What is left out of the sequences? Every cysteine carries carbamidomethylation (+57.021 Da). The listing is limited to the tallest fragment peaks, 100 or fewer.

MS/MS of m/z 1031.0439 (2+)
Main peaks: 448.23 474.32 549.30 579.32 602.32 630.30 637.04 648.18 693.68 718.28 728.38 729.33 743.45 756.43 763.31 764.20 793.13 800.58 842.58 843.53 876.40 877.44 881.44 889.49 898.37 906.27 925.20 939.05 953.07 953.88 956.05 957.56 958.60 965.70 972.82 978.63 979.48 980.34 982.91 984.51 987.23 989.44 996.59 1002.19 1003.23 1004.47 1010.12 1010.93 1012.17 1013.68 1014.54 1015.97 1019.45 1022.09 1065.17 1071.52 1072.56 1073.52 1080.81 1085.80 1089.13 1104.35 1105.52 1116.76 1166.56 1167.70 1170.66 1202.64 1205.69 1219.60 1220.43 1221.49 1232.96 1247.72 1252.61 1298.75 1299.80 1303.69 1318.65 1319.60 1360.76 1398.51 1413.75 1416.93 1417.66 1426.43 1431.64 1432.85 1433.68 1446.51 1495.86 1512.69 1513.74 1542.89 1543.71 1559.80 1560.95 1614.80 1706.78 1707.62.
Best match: IGLAFQIVDDILDVTGDEK - very strong
Formula: C92H149N21O32 | Monoisotopic mass: 2060.0678 Da | Explained intensity: 42% | Cleavages seen: 13 of 18 | Precursor neutral mass: 2060.073 Da | Residues whose order the peaks leave open: I1-L3, G16-K19
Annotated peaks: {"448.23": "y4", "474.32": "a5", "549.30": "y5", "602.32": "a6", "630.30": "b6 or y6-H2O", "648.18": "y6", "743.45": "b7", "763.31": "y7", "764.20": "y7+i", "842.58": "b8", "843.53": "b8+i", "876.40": "y8", "877.44": "y8+i", "889.49": "y16(2+)", "957.56": "b9", "958.60": "b9+i", "989.44": "y9", "1022.09": "precursor-H2O(2+)", "1104.35": "y10", "1105.52": "y10+i", "1167.70": "b11-H2O", "1219.60": "y11", "1220.43": "y11+i", "1298.75": "b12", "1299.80": "b12+i", "1318.65": "y12", "1319.60": "y12+i", "1413.75": "b13", "1431.64": "y13", "1512.69": "b14", "1513.74": "b14+i", "1559.80": "y14", "1560.95": "y14+i", "1706.78": "y15", "1707.62": "y15+i"}

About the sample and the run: This sample is of Eubacterium limosum origin. The sample: strain: ATCC 8486; genome: CP019962.1; material: cells; treatment: gamma-butyrobetaine as growth substrate; dose: 50 mM; medium: defined anaerobic low salt medium. Proteolysis: trypsin. Instrument = Orbitrap Fusion. Fragment tolerance: 0.5 m/z.